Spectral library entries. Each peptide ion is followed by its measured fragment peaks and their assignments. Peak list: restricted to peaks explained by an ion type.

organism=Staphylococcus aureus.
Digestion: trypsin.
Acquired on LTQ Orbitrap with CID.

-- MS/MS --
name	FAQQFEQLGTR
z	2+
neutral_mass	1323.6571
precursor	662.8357
{333.188, 52} = y3
{446.272, 53} = y4
{475.229, 18} = b4
{544.780, 59} = y9-H2O^2
{553.785, 71} = y9^2
{574.331, 66} = y5
{622.300, 36} = b5
{653.829, 81} = precursor-H2O^2
{703.374, 97} = y6
{751.346, 20} = b6
{850.442, 100} = y7
{879.401, 46} = b7
{978.503, 81} = y8
{992.485, 53} = b8
Assignment confidence: confident, 99%

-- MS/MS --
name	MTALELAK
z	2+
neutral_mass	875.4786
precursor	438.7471
{205.101, 15} = a2
{215.086, 2} = b2-H2O
{233.096, 27} = b2
{286.123, 5} = b3-H2O
{304.134, 2} = b3
{322.702, 1} = y6^2
{331.235, 3} = y3
{373.227, 2} = y7^2
{389.223, 1} = a4
{417.216, 2} = b4
{429.742, 83} = precursor-H2O^2
{460.277, 7} = y4
{546.260, 1} = b5
{573.362, 13} = y5
{644.399, 100} = y6
{659.345, 1} = b6
{730.380, 2} = b7
{745.446, 46} = y7
Assignment confidence: confident, 99%

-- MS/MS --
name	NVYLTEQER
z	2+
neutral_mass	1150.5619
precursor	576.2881
{186.124, 10} = a2
{214.119, 8} = b2
{277.156, 2} = int. YL
{304.162, 3} = y2
{377.182, 20} = b3
{432.221, 6} = y3
{460.726, 2} = y7-H2O^2
{469.732, 8} = y7^2
{490.266, 11} = b4
{519.266, 2} = y8^2
{561.264, 9} = y4
{567.282, 18} = precursor-H2O^2
{591.313, 4} = b5
{662.311, 30} = y5
{775.394, 31} = y6
{848.410, 3} = b7
{920.443, 4} = y7-H2O
{938.457, 100} = y7
{977.456, 3} = b8
Assignment confidence: confident, 99%

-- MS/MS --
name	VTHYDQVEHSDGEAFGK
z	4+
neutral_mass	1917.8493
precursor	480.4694
{308.640, 26} = b5^2
{351.203, 35} = y3
{372.670, 20} = b6^2
{422.204, 12} = b7^2
{422.240, 59} = y4
{474.216, 13} = y9^2
{499.879, 16} = b13^3
{529.731, 33} = y10-H2O^2
{538.736, 54} = y10^2
{573.586, 9} = y15^3
{579.265, 18} = y11-H2O^2
{579.766, 19} = y11-H2O^2 iso1
{588.270, 71} = y11^2
{607.268, 78} = y16^3
{607.602, 100} = y16^3 iso1
{616.274, 10} = b5
{643.296, 8} = y12-H2O^2
{643.789, 17} = y12-NH3^2
{652.298, 18} = y12^2
{656.285, 12} = b11^2
{684.794, 37} = b12^2
{740.310, 27} = b13-H2O^2
{744.332, 22} = b6
{749.316, 61} = b13^2
{784.834, 20} = b14^2
Assignment confidence: confident, 99%